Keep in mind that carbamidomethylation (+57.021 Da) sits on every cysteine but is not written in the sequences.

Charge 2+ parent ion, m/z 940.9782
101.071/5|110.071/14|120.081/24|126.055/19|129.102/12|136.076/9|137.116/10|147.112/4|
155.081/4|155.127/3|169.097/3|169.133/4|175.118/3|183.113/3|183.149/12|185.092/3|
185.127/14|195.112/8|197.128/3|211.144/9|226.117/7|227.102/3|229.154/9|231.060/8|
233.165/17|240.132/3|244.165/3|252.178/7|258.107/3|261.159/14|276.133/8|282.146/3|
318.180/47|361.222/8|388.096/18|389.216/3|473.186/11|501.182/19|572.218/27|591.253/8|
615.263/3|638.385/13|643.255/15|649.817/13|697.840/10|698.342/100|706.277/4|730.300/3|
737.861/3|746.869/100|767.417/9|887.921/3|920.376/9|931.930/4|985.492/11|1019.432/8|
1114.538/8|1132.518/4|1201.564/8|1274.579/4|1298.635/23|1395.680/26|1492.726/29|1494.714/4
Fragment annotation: 120.081: Imm-F, 155.081: internal-GP, 169.097: internal-AP, 185.092: internal-PS, 185.127: y(1), 195.112: internal-PP, 226.117: internal-GAP, 233.165: a(2), 261.159: b(2), 276.133: internal-FGA, 282.146: internal-PPS, 318.180: b(3), 361.222: a(4), 389.216: b(4), 638.385: y(6), 649.817: y(12)²⁺, 698.342: y(13)²⁺, 737.861: y(14)-H2O²⁺, 746.869: y(14)²⁺, 767.417: b(8), 985.492: y(9), 1201.564: y(11), 1298.635: y(12), 1395.680: y(13), 1492.726: y(14)
First choice: IFGAPPPSESMEGPSLVR[Label:13C(6)15N(4)]
Chance of being right: 0.99
PTMs: a heavy SILAC label on R18
Elemental formula: C77[13C]6H131N17[15N]4O26S
Calculated monoisotopic mass: 1879.9378 Da
Error: +2.2 ppm
Share of listed intensity explained: 62%
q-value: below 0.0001
Taxon: Homo sapiens
Precursor neutral mass: 1879.942 Da

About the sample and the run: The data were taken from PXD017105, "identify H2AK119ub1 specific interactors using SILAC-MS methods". The sample material stems from Homo sapiens. Experimental condition: strain: HEK293T; material: nuclear extract pull-down; extract: mononucleosome pull-down, in-gel digest; bait: H2AK119ub1 mononucleosome and unmodified H2A mononucleosome mixed. Proteolytic enzyme: trypsin. MS2 spectra: HCD, acquired on Q Exactive.